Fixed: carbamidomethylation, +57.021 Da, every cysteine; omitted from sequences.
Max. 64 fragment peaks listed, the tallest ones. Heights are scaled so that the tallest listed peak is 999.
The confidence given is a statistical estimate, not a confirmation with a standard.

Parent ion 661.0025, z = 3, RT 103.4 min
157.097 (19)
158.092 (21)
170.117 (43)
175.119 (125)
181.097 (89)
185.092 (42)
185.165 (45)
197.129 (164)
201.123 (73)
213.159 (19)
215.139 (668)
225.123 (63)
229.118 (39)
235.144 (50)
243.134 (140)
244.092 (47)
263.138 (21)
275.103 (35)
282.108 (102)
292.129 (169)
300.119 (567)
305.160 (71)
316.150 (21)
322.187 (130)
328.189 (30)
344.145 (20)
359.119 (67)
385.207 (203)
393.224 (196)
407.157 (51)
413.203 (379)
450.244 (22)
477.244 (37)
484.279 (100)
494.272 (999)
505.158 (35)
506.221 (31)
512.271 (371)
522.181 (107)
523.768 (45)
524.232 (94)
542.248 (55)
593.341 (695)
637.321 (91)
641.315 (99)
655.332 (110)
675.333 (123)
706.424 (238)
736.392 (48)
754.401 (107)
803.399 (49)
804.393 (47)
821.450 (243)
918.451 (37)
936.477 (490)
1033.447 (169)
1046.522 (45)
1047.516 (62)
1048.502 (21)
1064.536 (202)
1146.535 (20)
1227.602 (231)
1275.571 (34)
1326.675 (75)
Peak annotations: 494.272 [y4], 593.341 [y5], 215.139 [a2], 300.119 [int PSD], 936.477 [y8], 413.203 [int IPSD], 512.271 [int PSDIV], 821.450 [y7], 706.424 [y6], 1227.602 [y10], 1064.536 [y9], 393.224 [y3], 292.129 [int YQ], 243.134 [b2], 322.187 [y2], 175.119 [y1], 675.333 [int PSDIVY], 655.332 [b6], 754.401 [b7], 522.181 [int YQDD], 282.108 [int PSD-H2O], 524.232 [b5-H2O], 637.321 [b6-H2O], 1326.675 [y11], 201.123 [int VT], 305.160 [y2-NH3], 359.119 [int QDD], 225.123 [b2-H2O], 1047.516 [y9-NH3], 542.248 [b5], 407.157 [int YQD], 235.144 [int VY-CO], 736.392 [b7-H2O], 244.092 [int QD], 523.768 [y9-H2O^2], 185.165 [int IV-CO], 1046.522 [y9-H2O], 185.092 [int PS], 229.118 [int DI], 477.244 [y4-NH3], 1275.571 [b11], 506.221 [int VYQD], 328.189 [int DIV], 263.138 [int VY], 158.092 [y1-NH3], 316.150 [int SDI], 344.145 [int DDL], 157.097 [int PS-CO], 213.159 [int IV]
Proposed peptide: EIPSDIVYQDDLVTAFR (99%)
Molecular formula: C89H137N21O30
Theoretical neutral mass: 1979.9840 Da
Intensity explained: 87%
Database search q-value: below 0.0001
From protein: Purine nucleoside phosphoramidase (hinT, P0ACE8)
Position in protein: 14-30
Observed mass: 1979.986 Da

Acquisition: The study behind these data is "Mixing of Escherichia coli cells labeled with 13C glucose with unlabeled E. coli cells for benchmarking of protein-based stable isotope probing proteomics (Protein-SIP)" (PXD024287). The sample derives from Escherichia coli. Recorded for this sample: strain: K-12; material: cell pellet; medium: M9 minimal medium with glucose. The proteins had been digested by trypsin. Measured on Q Exactive Plus (HCD).